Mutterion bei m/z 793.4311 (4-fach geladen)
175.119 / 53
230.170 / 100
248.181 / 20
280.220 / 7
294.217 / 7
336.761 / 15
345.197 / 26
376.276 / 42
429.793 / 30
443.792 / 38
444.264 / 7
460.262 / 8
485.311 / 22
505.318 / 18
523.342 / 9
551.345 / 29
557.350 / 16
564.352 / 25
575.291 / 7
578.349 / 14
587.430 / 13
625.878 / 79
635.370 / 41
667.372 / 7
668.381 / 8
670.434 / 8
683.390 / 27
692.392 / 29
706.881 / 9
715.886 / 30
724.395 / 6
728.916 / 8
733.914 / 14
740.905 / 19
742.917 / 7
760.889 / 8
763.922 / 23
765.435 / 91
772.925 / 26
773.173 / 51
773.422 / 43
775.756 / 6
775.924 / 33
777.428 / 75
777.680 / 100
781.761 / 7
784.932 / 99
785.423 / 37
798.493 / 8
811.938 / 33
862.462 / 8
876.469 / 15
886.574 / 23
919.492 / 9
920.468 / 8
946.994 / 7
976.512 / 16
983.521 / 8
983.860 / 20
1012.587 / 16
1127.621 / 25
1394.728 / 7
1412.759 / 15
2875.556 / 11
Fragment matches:
mz,ion
777.680,p-CH4SO^4+ 13C
230.170,tag ion
765.435,y4
625.878,y6^2+
777.428,p-CH4SO^4+
376.276,y1
443.792,b4^2+
811.938,y10^2+
715.886,b8-NH3^2+
683.390,y7^2+
886.574,b4
740.905,y8^2+
505.318,y2
976.512,y13^2+
876.469,y5-NH3
587.430,b1
919.492,y12^2+
862.462,y11^2+
668.381,y3
667.372,b7^2+
294.217,b1^2+
724.395,b8^2+
Putative IDs:
1. (+229.16)-K(+229.16)LGEM(+15.99)WNNTAADDK(+229.16)QPYEK(+229.16) (0.99)
Modifications: a TMT 6/10/11-plex tag on the N-terminus, a TMT 6/10/11-plex tag on K1, oxidation on M5, a TMT 6/10/11-plex tag on K14 and a TMT 6/10/11-plex tag on K19
Chemical formula: C129[13C]16H228N30[15N]4O42S
Error: +2.0 ppm
Intensity explained: 47%
Cleavages seen: 13 of 18
Protein: High mobility group protein B1 (HMGB1, P09429)
Taxon: Homo sapiens
Observed mass: 3169.695 Da
Stretches of unproven order: L2-E4, M5-W6, K14-Q15

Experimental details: The material is from Homo sapiens. Sample conditions: material: lung tissue; clinical group: never-smoker lung adenocarcinoma without EGFR or ALK alteration; extract: tryptic peptides, high-pH reversed-phase fraction, global proteome; fraction: 2. Enzyme used for proteolysis: trypsin. Mass spectrometer Q Exactive, fragmentation HCD.